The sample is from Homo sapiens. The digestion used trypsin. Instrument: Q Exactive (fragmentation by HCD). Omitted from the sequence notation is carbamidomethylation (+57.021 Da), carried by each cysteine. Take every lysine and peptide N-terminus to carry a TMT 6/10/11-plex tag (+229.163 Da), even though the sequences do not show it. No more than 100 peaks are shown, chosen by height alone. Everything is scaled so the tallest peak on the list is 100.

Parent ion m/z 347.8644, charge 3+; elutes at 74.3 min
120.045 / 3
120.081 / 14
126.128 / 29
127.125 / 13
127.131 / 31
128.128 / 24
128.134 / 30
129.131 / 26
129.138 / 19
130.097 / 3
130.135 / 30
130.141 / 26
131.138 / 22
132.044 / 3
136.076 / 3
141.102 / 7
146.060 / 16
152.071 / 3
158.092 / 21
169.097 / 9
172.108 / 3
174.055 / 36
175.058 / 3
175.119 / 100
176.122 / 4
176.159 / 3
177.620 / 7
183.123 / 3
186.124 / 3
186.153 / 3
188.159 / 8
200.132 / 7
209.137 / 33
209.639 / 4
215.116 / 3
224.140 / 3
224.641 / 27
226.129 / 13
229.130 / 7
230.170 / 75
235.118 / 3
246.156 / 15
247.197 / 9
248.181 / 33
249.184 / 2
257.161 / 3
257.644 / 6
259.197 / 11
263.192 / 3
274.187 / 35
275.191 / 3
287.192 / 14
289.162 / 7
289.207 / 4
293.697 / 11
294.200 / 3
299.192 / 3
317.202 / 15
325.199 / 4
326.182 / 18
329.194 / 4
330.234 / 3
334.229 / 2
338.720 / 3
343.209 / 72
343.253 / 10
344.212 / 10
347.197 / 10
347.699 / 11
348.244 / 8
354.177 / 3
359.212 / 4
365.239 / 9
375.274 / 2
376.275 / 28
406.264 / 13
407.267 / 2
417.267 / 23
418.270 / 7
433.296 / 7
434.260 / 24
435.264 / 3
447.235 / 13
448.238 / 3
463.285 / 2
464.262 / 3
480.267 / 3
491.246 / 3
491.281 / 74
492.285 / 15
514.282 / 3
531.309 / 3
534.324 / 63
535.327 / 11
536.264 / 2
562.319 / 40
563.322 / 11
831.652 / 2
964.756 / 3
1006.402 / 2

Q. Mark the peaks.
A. 175.119 y1 +R, 246.156 y2 +A, 343.209 y3 +P, 172.108 y3^2+, 480.267 y4 +H, 287.192 b1 +G, 434.260 b2 +F, 491.281 b3 +G, 562.319 b4 +A, 158.092 y1-NH3, 229.130 y2-NH3, 325.199 y3-H2O, 326.182 y3-NH3, 259.197 a1, 406.264 a2, 463.285 a3, 534.324 a4, 120.081 imm F, 230.170 cleaved tag, 126.128 reporter ion, 127.125 reporter ion, 127.131 reporter ion, 128.128 reporter ion, 128.134 reporter ion, 129.131 reporter ion, 129.138 reporter ion, 130.135 reporter ion, 130.141 reporter ion, 131.138 reporter ion, 176.122 y1 iso1, 344.212 y3 iso1, 407.267 a2 iso1, 435.264 b2 iso1, 492.285 b3 iso1, 535.327 a4 iso1, 563.322 b4 iso1

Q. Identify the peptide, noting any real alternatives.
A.
* GFGAHPAR (confidence 99%)

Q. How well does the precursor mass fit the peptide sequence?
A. Since the calculated m/z is 347.8646, the error works out to -0.5 ppm.